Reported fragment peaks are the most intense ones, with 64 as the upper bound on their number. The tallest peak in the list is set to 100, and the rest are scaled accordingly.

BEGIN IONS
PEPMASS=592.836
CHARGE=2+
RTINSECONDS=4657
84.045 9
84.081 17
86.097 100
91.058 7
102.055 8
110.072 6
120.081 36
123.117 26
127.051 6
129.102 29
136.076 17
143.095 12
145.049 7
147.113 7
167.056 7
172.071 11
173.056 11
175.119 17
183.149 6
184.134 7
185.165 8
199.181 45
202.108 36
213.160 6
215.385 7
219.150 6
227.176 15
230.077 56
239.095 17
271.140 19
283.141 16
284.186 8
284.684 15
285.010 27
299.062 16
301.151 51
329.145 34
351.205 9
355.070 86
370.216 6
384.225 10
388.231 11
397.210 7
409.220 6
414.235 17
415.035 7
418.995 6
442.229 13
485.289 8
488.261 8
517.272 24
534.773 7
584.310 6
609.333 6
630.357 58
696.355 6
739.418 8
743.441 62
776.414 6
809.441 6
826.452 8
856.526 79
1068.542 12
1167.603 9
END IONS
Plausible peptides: {"N[+0.9840]GGVLLLENVR": "98%"}
Mods: deamidation on N1; Chemical formula: C51H89N15O17; Cleavages seen: 8 of 10; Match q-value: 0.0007; Protein: Phosphoglycerate kinase (PGK, D8LEV5); Taxon: Ectocarpus siliculosus; Neutral mass: 1183.657 Da
Assigned peaks:
84.045,immonium E-H2O
86.097,immonium L/I
102.055,immonium E
173.056,b2
175.119,y1
230.077,b3
301.151,a4
329.145,b4
388.231,y3
414.235,a5
442.229,b5
517.272,y4
630.357,y5
743.441,y6
856.526,y7

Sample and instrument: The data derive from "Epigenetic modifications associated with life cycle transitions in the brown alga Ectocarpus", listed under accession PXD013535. The sample was taken from Ectocarpus siliculosus. The sample: strain: Ec32; material: histones from isolated nuclei; extract: acid-extracted histones, SDS-PAGE gel band, protease digest. Digested with trypsin. Instrument and fragmentation method: Q Exactive HF-X, HCD.